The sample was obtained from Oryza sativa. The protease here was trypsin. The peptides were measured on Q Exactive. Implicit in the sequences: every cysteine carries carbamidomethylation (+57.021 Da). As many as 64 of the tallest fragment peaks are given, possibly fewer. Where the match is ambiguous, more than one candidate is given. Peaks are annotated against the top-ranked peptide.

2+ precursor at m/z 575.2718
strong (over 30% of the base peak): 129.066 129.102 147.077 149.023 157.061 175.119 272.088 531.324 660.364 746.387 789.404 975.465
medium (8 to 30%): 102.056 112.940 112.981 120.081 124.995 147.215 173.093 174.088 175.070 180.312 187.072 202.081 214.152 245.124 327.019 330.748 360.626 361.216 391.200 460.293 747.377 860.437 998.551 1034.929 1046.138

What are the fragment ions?
175.119,y1
361.216,y3
460.293,y4
531.324,y5
660.364,y6
789.404,y7
860.437,y8
975.465,y9
175.070,b2
245.124,y2-NH3
157.061,b2-H2O
272.088,b3-H2O
147.077,a2
187.072,int DA
102.056,immonium E

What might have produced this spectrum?
SSDAEEAVVSR (confidence 99%)